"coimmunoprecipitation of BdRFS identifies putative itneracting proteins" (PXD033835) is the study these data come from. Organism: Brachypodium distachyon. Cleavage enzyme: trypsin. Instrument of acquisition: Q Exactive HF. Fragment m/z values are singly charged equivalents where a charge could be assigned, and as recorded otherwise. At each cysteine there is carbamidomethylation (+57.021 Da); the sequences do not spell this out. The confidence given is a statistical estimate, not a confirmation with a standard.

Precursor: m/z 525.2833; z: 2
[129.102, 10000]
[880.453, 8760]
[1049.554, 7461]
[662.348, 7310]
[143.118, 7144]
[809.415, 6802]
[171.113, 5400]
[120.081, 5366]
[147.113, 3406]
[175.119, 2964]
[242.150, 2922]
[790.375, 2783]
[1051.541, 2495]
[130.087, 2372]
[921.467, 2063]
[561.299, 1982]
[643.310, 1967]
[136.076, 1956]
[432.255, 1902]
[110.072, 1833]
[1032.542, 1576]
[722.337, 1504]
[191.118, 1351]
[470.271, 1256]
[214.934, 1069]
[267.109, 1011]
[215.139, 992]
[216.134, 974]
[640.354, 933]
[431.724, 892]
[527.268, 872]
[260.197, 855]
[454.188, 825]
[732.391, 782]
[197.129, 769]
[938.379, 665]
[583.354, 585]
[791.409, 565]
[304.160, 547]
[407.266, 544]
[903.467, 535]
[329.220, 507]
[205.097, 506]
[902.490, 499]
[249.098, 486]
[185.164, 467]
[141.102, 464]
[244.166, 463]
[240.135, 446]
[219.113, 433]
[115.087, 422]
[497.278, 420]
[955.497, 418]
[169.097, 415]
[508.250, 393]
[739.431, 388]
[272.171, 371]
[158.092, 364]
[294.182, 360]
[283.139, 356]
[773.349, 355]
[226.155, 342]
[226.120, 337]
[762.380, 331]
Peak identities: y1 147.113; y2 260.197; y3 407.266; y8 921.467; b6 643.310; b7 790.375; b8 903.467; y1-18 129.102; y1-17 130.087; y6-18 732.391; b2-17 169.097; b3-17 283.139; b7-17 773.349; a3 272.171; a7 762.380; F immonium 120.081
Possible identities:
1. KGNDEVFIK, probability 0.98
PTMs: none
Calculated mass: 1048.5553 Da
Matched intensity: 28%
Backbone bonds with an ion: 4 of 8
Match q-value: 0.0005
Taxon: Brachypodium distachyon
Stretches of unproven order: G2-V6